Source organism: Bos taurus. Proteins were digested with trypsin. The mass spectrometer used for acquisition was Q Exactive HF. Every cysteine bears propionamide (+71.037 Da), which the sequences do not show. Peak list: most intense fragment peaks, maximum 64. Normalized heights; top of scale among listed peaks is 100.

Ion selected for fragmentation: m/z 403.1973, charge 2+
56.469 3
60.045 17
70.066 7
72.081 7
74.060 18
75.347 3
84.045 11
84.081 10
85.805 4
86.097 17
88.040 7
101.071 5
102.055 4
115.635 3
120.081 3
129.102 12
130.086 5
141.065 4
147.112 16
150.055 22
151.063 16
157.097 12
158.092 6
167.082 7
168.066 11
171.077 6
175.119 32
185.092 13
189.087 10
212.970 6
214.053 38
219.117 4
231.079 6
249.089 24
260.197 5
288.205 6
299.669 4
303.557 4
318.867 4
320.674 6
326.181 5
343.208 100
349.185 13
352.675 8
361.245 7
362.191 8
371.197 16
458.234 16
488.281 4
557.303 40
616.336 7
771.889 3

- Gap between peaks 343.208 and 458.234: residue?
  Gap: 115.026 | Match: aspartate (D) | Residue mass: 115.027

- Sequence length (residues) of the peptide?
  The peptide has 7 residues.

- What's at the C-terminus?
  It is arginine (R).

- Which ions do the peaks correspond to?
  175.119 is y(1) +R, 343.208 is y(3) +PA, 458.234 is y(4) +D, 557.303 is y(5) +V, 352.675 is y(6)^2+ +M[+15.9949], 249.089 is b(2) +TM[+15.9949], 158.092 is y(1)-NH3, 326.181 is y(3)-NH3, 320.674 is y(6)-CH4SO^2+, 185.092 is b(2)-CH4SO, 231.079 is b(2)-H2O, 74.060 is a(1), 371.197 is parent-CH4SO^2+, 70.066 is imm. P, 72.081 is imm. V, 88.040 is imm. D

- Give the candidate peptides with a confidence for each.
  1. TM[+15.9949]VDPAR 99%

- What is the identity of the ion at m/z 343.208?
  m/z 343.208 is labelled y(3), which refers to the last 3 residues (PAR), charge 1+.

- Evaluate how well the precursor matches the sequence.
  The calculated m/z equals 403.1973; accordingly, the error equals +0.1 ppm.